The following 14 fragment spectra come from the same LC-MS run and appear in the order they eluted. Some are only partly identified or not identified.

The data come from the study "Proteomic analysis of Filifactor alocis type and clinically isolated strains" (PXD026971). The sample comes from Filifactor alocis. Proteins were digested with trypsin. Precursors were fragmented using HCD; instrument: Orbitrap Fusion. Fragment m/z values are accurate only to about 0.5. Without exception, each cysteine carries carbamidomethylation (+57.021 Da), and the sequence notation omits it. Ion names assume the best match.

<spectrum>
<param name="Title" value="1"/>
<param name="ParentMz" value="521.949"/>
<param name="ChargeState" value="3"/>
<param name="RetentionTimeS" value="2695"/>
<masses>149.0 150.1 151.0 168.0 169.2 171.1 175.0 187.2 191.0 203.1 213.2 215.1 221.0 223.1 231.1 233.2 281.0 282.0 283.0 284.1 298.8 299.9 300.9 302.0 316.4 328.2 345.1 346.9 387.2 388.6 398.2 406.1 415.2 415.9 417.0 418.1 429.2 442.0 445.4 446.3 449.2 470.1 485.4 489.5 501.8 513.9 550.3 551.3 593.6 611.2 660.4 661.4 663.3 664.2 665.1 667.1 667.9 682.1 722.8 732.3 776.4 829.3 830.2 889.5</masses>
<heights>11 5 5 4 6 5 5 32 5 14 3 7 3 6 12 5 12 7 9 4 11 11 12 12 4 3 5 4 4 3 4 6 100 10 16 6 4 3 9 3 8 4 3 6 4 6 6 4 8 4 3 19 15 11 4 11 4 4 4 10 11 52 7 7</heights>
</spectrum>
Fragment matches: 175.0 -> y1, 449.2 -> y3, 550.3 -> y4, 663.3 -> y5, 776.4 -> y6, 889.5 -> y7, 445.4 -> y7 2+, 501.8 -> y8 2+, 667.1 -> y11 2+, 231.1 -> b2, 203.1 -> a2
First choice: TEENSLLIITHHR picked at isotope +1 [good, 90%]
Formula: C67H111N21O22
Backbone bonds with an ion: 8 of 12
Order not fixed by the main ion series: T1-E2, E3-S5

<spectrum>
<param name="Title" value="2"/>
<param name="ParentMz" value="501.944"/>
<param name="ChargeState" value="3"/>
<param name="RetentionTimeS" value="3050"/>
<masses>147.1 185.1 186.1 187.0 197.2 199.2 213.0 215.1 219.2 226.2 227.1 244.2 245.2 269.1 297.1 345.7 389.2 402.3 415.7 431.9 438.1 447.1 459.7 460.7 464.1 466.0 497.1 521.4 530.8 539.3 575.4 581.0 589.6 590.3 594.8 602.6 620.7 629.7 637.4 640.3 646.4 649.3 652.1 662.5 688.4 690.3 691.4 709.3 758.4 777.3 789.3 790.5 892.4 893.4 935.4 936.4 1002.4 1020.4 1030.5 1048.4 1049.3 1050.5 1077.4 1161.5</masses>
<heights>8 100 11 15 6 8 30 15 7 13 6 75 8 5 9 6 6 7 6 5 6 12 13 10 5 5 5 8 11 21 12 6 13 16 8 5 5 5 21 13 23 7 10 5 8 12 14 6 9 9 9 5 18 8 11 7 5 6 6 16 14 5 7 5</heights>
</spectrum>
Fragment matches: 147.1 -> y1, 244.2 -> y2, 640.3 -> y6, 777.3 -> y7, 389.2 -> y7 2+, 892.4 -> y8, 447.1 -> y8 2+, 1020.4 -> y9, 1077.4 -> y10, 539.3 -> y10 2+, 589.6 -> y11 2+, 646.4 -> y12 2+, 213.0 -> b2, 226.2 -> y2-H2O, 1161.5 -> y11-NH3, 637.4 -> y12-H2O 2+, 709.3 -> b7-H2O, 185.1 -> a2, 893.4 -> y8 isotope
First choice: VILTGQN[+0.9840]HGPEIPK [good, 95%]
Formula: C67H110N18O21
Backbone bonds with an ion: 9 of 13
Order not fixed by the main ion series: V1-I2, G9-I12

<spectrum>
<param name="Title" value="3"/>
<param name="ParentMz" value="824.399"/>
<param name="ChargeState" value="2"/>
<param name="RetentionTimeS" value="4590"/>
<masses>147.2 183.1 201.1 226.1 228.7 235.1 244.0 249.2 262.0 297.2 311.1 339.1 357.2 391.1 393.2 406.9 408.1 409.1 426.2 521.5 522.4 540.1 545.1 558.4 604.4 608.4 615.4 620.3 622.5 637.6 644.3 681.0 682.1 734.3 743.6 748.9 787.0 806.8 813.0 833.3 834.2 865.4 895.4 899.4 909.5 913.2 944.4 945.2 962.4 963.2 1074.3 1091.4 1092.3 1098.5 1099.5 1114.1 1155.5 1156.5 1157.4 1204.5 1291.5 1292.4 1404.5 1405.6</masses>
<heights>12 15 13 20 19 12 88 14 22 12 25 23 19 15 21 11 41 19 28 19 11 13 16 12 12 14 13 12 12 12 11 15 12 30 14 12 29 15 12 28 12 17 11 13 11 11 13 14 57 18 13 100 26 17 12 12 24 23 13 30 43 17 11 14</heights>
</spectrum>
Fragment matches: 147.2 -> y1, 262.0 -> y2, 393.2 -> y3, 620.3 -> y5, 734.3 -> y6, 833.3 -> y7, 962.4 -> y8, 1091.4 -> y9, 1204.5 -> y10, 1291.5 -> y11, 1404.5 -> y12, 244.0 -> b2, 357.2 -> b3, 339.1 -> b3-H2O, 426.2 -> b4-H2O, 540.1 -> b5-NH3, 834.2 -> y7 isotope, 963.2 -> y8 isotope, 1092.3 -> y9 isotope, 1292.4 -> y11 isotope
First choice: ENLSIEEVNNLMN[+0.9840]K [firm, 99%]
Formula: C68H114N18O27S
Backbone bonds with an ion: 11 of 13
Order not fixed by the main ion series: E1-N2, N10-L11

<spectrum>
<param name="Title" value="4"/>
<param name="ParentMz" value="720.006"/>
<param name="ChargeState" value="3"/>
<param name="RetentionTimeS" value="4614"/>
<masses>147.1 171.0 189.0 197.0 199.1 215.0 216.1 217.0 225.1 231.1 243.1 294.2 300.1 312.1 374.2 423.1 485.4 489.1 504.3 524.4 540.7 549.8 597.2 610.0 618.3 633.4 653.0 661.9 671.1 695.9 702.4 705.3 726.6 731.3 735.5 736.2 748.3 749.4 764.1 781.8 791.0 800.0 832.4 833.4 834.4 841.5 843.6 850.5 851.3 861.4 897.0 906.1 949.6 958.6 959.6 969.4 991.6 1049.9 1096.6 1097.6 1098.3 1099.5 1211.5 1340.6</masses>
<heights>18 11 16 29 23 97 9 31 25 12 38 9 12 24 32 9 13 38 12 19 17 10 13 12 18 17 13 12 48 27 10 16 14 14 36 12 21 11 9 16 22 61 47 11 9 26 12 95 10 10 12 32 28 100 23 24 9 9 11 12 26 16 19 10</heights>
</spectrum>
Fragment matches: 147.1 -> y1, 374.2 -> y3, 489.1 -> y4, 618.3 -> y5, 731.3 -> y6, 832.4 -> y7, 969.4 -> y8, 1098.3 -> y9, 549.8 -> y9 2+, 1211.5 -> y10, 1340.6 -> y11, 735.5 -> y12 2+, 800.0 -> y13 2+, 850.5 -> y14 2+, 958.6 -> y16 2+, 243.1 -> b2, 540.7 -> y9-H2O 2+, 597.2 -> y10-H2O 2+, 661.9 -> y11-H2O 2+, 791.0 -> y13-H2O 2+, 841.5 -> y14-H2O 2+, 225.1 -> b2-H2O, 312.1 -> b3-H2O, 705.3 -> b12-H2O 2+, 215.0 -> a2, 671.1 -> y11 2+ or b6-H2O, 833.4 -> y7 isotope
First choice: ELSETEEEIEHTLEN[+0.9840]NLK [good, 95%]; or ELSETEEEIEHTLENN[+0.9840]LK [speculative, 5%]
The site of the modification is ambiguous.
Formula: C90H144N22O39
Backbone bonds with an ion: 14 of 17
Order not fixed by the main ion series: E1-L2, S3-E4, N16-L17

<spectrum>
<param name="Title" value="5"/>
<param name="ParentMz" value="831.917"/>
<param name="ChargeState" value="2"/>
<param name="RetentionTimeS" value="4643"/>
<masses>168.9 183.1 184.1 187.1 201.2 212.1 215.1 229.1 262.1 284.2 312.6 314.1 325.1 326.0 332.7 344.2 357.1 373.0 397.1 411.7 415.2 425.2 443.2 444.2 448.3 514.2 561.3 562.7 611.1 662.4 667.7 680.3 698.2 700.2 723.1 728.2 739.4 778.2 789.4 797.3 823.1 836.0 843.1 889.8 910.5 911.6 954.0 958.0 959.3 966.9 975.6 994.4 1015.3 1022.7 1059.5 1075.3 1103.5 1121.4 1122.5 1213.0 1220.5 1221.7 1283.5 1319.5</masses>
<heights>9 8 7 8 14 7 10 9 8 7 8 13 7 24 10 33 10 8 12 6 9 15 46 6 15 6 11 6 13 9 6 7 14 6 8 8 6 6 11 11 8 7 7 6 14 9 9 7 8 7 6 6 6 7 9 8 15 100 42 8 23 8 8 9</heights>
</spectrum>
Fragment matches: 448.3 -> y4, 611.1 -> y5, 698.2 -> y6, 797.3 -> y7, 910.5 -> y8, 1121.4 -> y10, 561.3 -> y10 2+, 1220.5 -> y11, 1319.5 -> y12, 229.1 -> b2, 344.2 -> b3, 443.2 -> b4, 680.3 -> y6-H2O, 1103.5 -> y10-H2O, 326.0 -> b3-H2O, 425.2 -> b4-H2O, 201.2 -> a2, 415.2 -> a4, 514.2 -> a5, 823.1 -> p-H2O 2+, 444.2 -> b4 isotope, 911.6 -> y8 isotope, 1122.5 -> y10 isotope, 1221.7 -> y11 isotope
First choice: EVDVVPNIVSYN[+0.9840]GEK [good, 90%]
Formula: C73H115N17O27
Backbone bonds with an ion: 9 of 14
Order not fixed by the main ion series: E1-V2, P6-N7, N12-K15

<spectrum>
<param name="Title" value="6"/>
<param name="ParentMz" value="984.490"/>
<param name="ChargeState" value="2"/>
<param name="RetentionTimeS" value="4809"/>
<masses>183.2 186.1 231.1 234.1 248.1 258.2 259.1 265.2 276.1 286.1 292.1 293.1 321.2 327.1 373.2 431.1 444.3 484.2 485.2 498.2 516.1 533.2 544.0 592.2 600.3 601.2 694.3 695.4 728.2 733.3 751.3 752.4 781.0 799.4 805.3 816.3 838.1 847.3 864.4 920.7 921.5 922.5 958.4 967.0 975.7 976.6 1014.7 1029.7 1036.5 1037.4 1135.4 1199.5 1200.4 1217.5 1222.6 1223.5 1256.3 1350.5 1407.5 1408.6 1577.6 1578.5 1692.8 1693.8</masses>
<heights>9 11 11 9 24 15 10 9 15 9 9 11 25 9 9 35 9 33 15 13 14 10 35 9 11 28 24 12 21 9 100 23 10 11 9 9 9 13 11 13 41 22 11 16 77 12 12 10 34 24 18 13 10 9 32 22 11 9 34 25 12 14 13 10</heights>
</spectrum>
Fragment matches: 234.1 -> y2, 321.2 -> y3, 484.2 -> y4, 694.3 -> y6, 751.3 -> y7, 864.4 -> y8, 921.5 -> y9, 1036.5 -> y10, 1135.4 -> y11, 1222.6 -> y12, 1350.5 -> y13, 1407.5 -> y14, 1577.6 -> y16, 1692.8 -> y17, 920.7 -> y18 2+, 276.1 -> b2, 1217.5 -> b12, 733.3 -> y7-H2O, 258.2 -> b2-H2O, 373.2 -> b3-H2O, 431.1 -> b4-NH3, 600.3 -> b6-H2O, 601.2 -> b6-NH3, 728.2 -> b7-H2O, 816.3 -> b8-NH3, 1199.5 -> b12-H2O, 248.1 -> a2, 533.2 -> a5, 805.3 -> a8, 847.3 -> y8-NH3 or y17 2+, 975.7 -> p-H2O 2+, 485.2 -> y4 isotope, 695.4 -> y6 isotope, 752.4 -> y7 isotope, 922.5 -> y9 isotope, 1037.4 -> y10 isotope, 1200.4 -> b12-H2O isotope, 1223.5 -> y12 isotope, 1408.6 -> y14 isotope, 1578.5 -> y16 isotope, 1693.8 -> y17 isotope
First choice: QFN[+0.9840]GLGQSVDGIGPIYSSK [good, 95%]
Formula: C87H134N22O30
Backbone bonds with an ion: 15 of 18
Order not fixed by the main ion series: G4-L5, P14-I15, S18-K19

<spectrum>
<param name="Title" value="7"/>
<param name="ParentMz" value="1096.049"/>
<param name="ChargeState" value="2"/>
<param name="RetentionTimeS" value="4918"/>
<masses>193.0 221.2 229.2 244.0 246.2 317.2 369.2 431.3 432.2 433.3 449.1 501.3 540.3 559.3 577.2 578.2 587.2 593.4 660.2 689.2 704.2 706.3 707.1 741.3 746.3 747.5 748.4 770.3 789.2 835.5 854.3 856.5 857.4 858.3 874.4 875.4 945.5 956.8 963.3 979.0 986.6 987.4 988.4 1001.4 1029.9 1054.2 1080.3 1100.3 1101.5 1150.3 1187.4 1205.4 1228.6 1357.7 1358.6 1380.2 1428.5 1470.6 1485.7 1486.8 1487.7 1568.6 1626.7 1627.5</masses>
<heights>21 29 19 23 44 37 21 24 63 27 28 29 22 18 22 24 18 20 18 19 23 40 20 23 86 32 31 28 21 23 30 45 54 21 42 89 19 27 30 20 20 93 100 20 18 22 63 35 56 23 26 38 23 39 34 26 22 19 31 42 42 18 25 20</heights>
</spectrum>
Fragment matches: 246.2 -> y2, 317.2 -> y3, 432.2 -> y4, 746.3 -> y7, 874.4 -> y8, 987.4 -> y9, 1228.6 -> y11, 1357.7 -> y12, 1485.7 -> y14, 221.2 -> b2, 449.1 -> b4, 577.2 -> b5, 706.3 -> b6, 963.3 -> b9, 857.4 -> y8-NH3, 559.3 -> b5-H2O, 689.2 -> b6-NH3, 945.5 -> b9-H2O, 1187.4 -> b11-NH3, 193.0 -> a2, 707.1 -> b6 isotope, 747.5 -> y7 isotope, 858.3 -> y8-NH3 isotope, 1358.6 -> y12 isotope
First choice: GYIDQEGAEQIIQSNLN[+0.9840]AVK [fair, 80%]; or GYIDQEGAEQIIQSN[+0.9840]LNAVK [speculative, 20%]
The site of the modification is ambiguous.

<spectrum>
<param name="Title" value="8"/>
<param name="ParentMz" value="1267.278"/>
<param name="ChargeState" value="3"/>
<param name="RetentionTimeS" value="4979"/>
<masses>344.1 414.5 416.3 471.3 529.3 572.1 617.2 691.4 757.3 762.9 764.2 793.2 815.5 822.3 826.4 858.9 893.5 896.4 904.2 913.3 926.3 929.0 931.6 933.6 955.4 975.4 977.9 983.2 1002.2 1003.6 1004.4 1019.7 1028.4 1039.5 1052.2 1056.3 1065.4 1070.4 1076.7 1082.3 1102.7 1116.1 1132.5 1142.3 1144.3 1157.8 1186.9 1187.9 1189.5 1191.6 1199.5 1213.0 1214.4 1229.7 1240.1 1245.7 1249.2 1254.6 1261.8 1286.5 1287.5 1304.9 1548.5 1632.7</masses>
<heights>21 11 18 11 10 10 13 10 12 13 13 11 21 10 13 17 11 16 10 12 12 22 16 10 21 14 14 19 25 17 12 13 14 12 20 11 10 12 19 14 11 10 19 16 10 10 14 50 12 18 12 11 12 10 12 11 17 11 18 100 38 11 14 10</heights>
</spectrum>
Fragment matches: 617.2 -> y6, 1003.6 -> y10, 1102.7 -> y11, 1189.5 -> y12, 1286.5 -> y13, 815.5 -> y16 2+, 344.1 -> b6 2+, 1132.5 -> b10, 1028.4 -> b18 2+, 529.3 -> y5-NH3, 913.3 -> b8-NH3, 471.3 -> y4-H2O or a4, 1287.5 -> y13 isotope
First choice: IRQTTSENAMTDSIYQSENPFVPSVTGEVAGDINK picked at isotope +1 [good, 85%]; or something else [speculative, 15%]
Formula: C161H256N44O60S
Backbone bonds with an ion: 9 of 34
Order not fixed by the main ion series: I1-S6, E7-M10, T11-E18, P20-V22, T26-V29, A30-K35

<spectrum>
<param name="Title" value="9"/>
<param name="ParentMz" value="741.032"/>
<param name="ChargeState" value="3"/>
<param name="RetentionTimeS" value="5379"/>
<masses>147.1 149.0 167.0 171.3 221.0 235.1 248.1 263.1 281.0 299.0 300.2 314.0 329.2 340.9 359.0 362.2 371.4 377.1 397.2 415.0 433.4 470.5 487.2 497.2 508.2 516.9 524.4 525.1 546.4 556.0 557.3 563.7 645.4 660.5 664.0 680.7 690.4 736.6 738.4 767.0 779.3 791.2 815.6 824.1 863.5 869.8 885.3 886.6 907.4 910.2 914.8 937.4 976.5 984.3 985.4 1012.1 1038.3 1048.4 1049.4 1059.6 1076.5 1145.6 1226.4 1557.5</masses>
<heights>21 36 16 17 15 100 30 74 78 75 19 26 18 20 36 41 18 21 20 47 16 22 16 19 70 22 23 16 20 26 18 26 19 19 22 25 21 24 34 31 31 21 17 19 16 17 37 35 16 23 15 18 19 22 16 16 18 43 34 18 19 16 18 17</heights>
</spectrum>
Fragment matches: 147.1 -> y1, 248.1 -> y2, 508.2 -> y4, 738.4 -> y6, 885.3 -> y7, 1048.4 -> y8, 779.3 -> y13 2+, 263.1 -> b2, 362.2 -> b3, 1059.6 -> b10, 235.1 -> a2, 1049.4 -> y8 isotope
First choice: VYVVDSPVAELYM[+15.9949]TEPYTK picked at isotope +1 [firm, 99%]
Formula: C102H154N20O33S
Backbone bonds with an ion: 10 of 18
Order not fixed by the main ion series: V1-Y2, V4-S6, P7-E10, T14-E15, P16-Y17

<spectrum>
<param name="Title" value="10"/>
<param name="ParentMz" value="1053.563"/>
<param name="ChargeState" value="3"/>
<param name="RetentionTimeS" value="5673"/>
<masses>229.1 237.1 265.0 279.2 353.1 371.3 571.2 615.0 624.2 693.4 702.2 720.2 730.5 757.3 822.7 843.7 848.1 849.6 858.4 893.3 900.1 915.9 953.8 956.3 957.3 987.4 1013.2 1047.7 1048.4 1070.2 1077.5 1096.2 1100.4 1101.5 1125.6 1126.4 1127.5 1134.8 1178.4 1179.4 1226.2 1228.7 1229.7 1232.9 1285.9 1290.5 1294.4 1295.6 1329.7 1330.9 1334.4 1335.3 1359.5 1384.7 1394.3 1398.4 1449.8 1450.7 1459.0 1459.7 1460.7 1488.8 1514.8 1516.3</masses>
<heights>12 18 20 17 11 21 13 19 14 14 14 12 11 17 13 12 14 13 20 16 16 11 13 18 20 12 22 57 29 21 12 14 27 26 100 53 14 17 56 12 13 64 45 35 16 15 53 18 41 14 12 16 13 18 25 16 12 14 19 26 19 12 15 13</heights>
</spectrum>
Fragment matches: 858.4 -> y7, 987.4 -> y8, 1100.4 -> y9, 1384.7 -> y12, 849.6 -> y15 2+, 900.1 -> y16 2+, 1013.2 -> y18 2+, 1070.2 -> y19 2+, 1134.8 -> y20 2+, 1178.4 -> y21 2+, 1294.4 -> y23 2+, 1329.7 -> y24 2+, 1394.3 -> y25 2+, 1459.0 -> y26 2+, 371.3 -> b3, 571.2 -> b5, 702.2 -> b6, 1359.5 -> b12, 822.7 -> b15 2+, 915.9 -> b17 2+, 1125.6 -> y20-H2O 2+, 353.1 -> b3-H2O, 615.0 -> y10 2+ or b11-H2O 2+, 1228.7 -> y10 or y22 2+
First choice: KIEEAMTSENLITALEGVKLEEAQEILR picked at isotope +1 [firm, 99%]
Formula: C136H233N35O48S
Backbone bonds with an ion: 17 of 27
Order not fixed by the main ion series: K1-I2, A14-L15, V18-K19, E22-R28

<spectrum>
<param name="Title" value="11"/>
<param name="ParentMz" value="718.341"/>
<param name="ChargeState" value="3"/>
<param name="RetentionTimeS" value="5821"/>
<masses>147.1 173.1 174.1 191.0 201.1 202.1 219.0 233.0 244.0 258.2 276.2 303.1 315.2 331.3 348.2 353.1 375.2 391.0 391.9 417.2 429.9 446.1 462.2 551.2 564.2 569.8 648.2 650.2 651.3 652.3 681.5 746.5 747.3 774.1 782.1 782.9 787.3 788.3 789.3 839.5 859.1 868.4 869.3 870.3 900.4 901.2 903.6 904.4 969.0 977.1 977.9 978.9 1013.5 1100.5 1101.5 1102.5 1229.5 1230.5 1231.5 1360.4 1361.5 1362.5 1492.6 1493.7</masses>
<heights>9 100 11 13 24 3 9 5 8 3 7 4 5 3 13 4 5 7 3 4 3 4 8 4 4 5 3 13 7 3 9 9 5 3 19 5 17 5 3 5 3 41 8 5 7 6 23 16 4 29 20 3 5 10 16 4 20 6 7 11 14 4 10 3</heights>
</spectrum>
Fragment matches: 147.1 -> y1, 276.2 -> y2, 462.2 -> y3, 650.2 -> y5, 787.3 -> y6, 900.4 -> y7, 1013.5 -> y8, 1100.5 -> y9, 551.2 -> y9 2+, 1229.5 -> y10, 1360.4 -> y11, 746.5 -> y12 2+, 782.1 -> y13 2+, 839.5 -> y14 2+, 868.4 -> y15 2+, 903.6 -> y16 2+, 977.1 -> y17 2+, 201.1 -> b2, 348.2 -> b3, 173.1 -> a2, 651.3 -> y5 isotope, 788.3 -> y6 isotope, 1230.5 -> y10 isotope
First choice: SIFAGDAMMESLLHSTWEK [firm, 99%]
Formula: C95H145N23O30S2
Backbone bonds with an ion: 16 of 18
Peptide ends: one end was not made by the enzyme
Order not fixed by the main ion series: S1-I2, S15-T16

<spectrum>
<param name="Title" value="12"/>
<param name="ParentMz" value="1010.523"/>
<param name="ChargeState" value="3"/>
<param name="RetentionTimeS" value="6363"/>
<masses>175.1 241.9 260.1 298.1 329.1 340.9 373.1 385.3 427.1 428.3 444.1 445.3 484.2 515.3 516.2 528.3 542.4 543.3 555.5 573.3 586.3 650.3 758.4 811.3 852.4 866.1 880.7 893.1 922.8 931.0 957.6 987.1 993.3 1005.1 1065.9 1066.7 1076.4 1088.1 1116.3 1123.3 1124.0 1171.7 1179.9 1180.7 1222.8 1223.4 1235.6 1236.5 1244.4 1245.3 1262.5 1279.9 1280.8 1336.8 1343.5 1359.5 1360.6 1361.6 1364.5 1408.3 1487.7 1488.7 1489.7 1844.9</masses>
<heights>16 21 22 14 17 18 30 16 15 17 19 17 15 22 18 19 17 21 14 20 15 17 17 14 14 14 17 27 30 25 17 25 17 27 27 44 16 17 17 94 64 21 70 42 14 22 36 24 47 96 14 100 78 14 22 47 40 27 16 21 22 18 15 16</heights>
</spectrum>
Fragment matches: 758.4 -> y7, 1262.5 -> y11, 1359.5 -> y12, 1487.7 -> y13, 1123.3 -> y20 2+, 1179.9 -> y21 2+, 1244.4 -> y22 2+, 1279.9 -> y23 2+, 1364.5 -> y25 2+, 1408.3 -> y26 2+, 543.3 -> b6, 444.1 -> a5, 515.3 -> a6, 1360.6 -> y12 isotope, 1488.7 -> y13 isotope
First choice: VDSGLAELNN[+0.9840]GVQLMKPFELDELLANAK [tentative, 55%]; or VDSGLAELNNGVQ[+0.9840]LMKPFELDELLANAK [speculative, 20%]; or VDSGLAELN[+0.9840]NGVQLMKPFELDELLANAK [speculative, 10%]; or something else [speculative, 15%]
The site of the modification is ambiguous.

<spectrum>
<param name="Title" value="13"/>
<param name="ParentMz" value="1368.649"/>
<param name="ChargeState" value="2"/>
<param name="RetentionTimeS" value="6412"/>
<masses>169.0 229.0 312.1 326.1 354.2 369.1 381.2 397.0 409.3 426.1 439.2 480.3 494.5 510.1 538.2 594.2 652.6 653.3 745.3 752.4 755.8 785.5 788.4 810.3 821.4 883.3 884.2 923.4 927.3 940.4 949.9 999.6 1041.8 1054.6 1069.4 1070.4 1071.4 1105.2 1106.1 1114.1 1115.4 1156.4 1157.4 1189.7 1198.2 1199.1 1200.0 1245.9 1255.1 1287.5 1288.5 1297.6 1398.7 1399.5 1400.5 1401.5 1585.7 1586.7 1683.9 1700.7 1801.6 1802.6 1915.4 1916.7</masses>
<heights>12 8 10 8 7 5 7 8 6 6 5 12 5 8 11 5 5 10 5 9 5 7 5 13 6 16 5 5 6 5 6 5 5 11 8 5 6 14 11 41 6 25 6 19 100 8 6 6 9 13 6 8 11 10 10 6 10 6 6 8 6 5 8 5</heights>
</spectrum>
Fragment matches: 409.3 -> y3, 538.2 -> y4, 653.3 -> y5, 752.4 -> y6, 883.3 -> y7, 1069.4 -> y8, 1156.4 -> y9, 1287.5 -> y10, 1400.5 -> y11, 1585.7 -> y13, 1700.7 -> y14, 1114.1 -> y19 2+, 1198.2 -> y21 2+, 229.0 -> b2, 439.2 -> b4, 510.1 -> b5, 821.4 -> b8, 755.8 -> y12-H2O 2+, 1105.2 -> y19-H2O 2+, 884.2 -> y7 isotope, 1070.4 -> y8 isotope, 1157.4 -> y9 isotope, 1288.5 -> y10 isotope, 1401.5 -> y11 isotope, 1586.7 -> y13 isotope
First choice: IDIPAPDVNTN[+0.9840]GQIMSWMVDEYVK [fair, 80%]; or IDIPAPDVNTNGQ[+0.9840]IMSWMVDEYVK [speculative, 10%]
The site of the modification is ambiguous.

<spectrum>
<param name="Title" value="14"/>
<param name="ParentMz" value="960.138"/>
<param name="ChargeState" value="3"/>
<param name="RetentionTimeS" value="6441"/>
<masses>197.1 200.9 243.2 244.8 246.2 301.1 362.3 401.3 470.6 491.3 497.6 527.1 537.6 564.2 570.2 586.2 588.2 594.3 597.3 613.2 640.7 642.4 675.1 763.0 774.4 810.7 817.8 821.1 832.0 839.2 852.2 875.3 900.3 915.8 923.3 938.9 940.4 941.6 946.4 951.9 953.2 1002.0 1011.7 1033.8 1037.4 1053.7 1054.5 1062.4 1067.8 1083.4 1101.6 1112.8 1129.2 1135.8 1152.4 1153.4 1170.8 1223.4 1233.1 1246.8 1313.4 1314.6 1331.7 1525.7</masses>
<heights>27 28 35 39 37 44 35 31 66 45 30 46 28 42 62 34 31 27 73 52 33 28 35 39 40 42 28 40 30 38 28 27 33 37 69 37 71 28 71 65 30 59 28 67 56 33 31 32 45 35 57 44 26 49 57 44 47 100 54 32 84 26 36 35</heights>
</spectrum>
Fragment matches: 401.3 -> y3, 200.9 -> y3 2+, 923.3 -> y7, 1037.4 -> y8, 1152.4 -> y9, 1223.4 -> y10, 763.0 -> y13 2+, 197.1 -> b2, 940.4 -> b8, 941.6 -> b8 isotope, 1153.4 -> y9 isotope
First choice: PVIQFLNQIVAMGDEADNEYDDIIR [good, 90%]
Formula: C126H196N32O43S
Backbone bonds with an ion: 8 of 24
Order not fixed by the main ion series: P1-V2, I3-Q8, I9-M12, G13-E15, E19-D22, I23-R25